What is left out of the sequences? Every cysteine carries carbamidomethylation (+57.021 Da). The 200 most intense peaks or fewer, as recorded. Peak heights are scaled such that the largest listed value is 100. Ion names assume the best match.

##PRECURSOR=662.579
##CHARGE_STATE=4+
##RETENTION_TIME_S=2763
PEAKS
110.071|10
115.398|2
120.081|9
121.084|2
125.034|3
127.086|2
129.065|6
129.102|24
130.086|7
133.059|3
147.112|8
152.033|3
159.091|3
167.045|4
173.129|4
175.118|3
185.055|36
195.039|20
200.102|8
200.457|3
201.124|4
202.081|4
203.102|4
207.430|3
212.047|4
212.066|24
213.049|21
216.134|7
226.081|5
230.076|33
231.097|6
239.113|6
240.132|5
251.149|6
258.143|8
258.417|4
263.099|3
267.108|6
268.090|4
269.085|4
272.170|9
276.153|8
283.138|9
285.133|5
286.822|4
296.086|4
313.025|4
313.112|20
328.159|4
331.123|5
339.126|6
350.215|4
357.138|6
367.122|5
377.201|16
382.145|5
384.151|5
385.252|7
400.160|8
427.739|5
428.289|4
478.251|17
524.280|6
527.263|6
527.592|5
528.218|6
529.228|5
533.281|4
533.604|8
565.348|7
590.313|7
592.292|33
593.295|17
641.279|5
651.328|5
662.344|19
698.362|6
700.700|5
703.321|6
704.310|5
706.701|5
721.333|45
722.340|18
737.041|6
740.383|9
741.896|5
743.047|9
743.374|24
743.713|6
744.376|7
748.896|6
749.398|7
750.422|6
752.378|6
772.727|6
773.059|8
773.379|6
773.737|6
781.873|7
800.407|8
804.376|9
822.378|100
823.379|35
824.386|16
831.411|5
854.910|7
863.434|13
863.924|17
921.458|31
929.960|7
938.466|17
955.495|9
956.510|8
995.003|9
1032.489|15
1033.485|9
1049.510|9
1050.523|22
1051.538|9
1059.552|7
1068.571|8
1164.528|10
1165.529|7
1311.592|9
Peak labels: 147.112 is y1 +K, 276.153 is y2 +E, 377.201 is y3 +T, 478.251 is y4 +T, 592.292 is y5 +N, 721.333 is y6 +E, 822.378 is y7 +T, 921.458 is y8 +V, 1049.510 is y9 +Q, 1164.528 is y10 +D, 1311.592 is y11 +F, 938.466 is y16^2+, 995.003 is y17^2+ +I, 772.727 is y20^3+ +AQQ, 230.076 is b2 +DN, 331.123 is b3 +T, 741.896 is b13^2+, 863.434 is b15^2+ +DQ, 129.102 is y1-H2O, 130.086 is y1-NH3, 258.143 is y2-H2O, 703.321 is y6-H2O, 704.310 is y6-NH3, 804.376 is y7-H2O, 1032.489 is y9-NH3, 929.960 is y16-NH3^2+, 1050.523 is y18-NH3^2+, 212.066 is b2-H2O, 213.049 is b2-NH3, 313.112 is b3-H2O, 384.151 is b4-H2O, 854.910 is b15-NH3^2+, 202.081 is a2, 173.129 is internal IS-CO, 200.102 is internal AQ, 201.124 is internal IS, 203.102 is internal TT, 216.134 is internal SK, 231.097 is internal TE, 251.149 is internal LH, 285.133 is internal HF, 328.159 is internal AQQ, 350.215 is internal VLH, 400.160 is internal HFD, 528.218 is internal HFDQ, 110.071 is H immonium, 120.081 is F immonium, 593.295 is y5 isotope, 722.340 is y6 isotope, 773.059 is y20^3+ isotope, 823.379 is y7 isotope, 824.386 is y7 2nd isotope, 1033.485 is y9-NH3 isotope, 1165.529 is y10 isotope
Best match: DNTAQQISKVLHFDQVTENTTEK picked at isotope +1 (good, 90%)
Mods: none
Molecular formula: C112H180N32O42
Calculated monoisotopic mass: 2645.2933 Da
Intensity explained: 61%
Bonds covered: 15 of 22
Species: Homo sapiens
Residues the ladder does not order: D1-N2, A4-Q6, S8-H12

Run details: Sample origin: Homo sapiens. Digestion: trypsin. These are HCD spectra.